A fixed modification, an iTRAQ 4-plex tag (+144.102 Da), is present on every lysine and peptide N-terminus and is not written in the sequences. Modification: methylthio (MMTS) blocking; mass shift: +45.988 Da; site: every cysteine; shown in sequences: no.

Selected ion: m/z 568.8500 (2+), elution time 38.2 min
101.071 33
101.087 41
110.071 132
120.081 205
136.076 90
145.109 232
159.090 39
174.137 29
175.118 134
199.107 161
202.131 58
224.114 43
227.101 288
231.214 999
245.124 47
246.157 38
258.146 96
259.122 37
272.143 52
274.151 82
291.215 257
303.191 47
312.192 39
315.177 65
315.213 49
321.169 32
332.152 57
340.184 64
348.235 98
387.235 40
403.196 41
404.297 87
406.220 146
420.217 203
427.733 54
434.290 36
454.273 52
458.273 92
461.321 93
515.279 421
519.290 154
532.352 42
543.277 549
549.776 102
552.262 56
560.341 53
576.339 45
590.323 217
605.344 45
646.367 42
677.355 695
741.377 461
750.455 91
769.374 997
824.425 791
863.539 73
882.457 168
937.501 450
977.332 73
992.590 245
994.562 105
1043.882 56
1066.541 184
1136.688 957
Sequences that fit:
- ELAFQLK | 0.90
Modified residues: only the fixed ones; Formula: C48[13C]6H89N11[15N]2O13; Calculated monoisotopic mass: 1135.6845 Da; Intensity explained: 20%; Residues the ladder does not order: none
Matched peaks: 291.215 y1 | 404.297 y2 | 532.352 y3 | 750.455 y5 | 863.539 y6 | 274.151 b1 | 387.235 b2 | 458.273 b3 | 605.344 b4 | 246.157 a1 | 560.341 prec-NH3^2 | 1136.688 prec | 101.071 imm Q | 120.081 imm F | 145.109 intact tag
Apparently also in the isolation window: FNHPEIFSAVASSR (3+), giving 175.118 y1 | 406.220 b2 | 420.217 y4 | 519.290 y5 | 543.277 b3 | 590.323 y6 | 677.355 y7 | 769.374 b5 | 824.425 y8 | 882.457 b6 | 937.501 y9

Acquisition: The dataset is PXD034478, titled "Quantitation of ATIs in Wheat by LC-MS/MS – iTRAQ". Species in the dataset: Triticum aestivum and Triticum turgidum subsp. durum. Conditions of this sample: material: wholemeal flour (grain); extract: total extractable protein (50% 1-propanol, Tris-HCl, DTT), tryptic peptides; itraq mix: control cultivar (114, 116) and ATI-silenced line (115, 117). Protease used: trypsin. Instrument for these spectra: Q Exactive HF.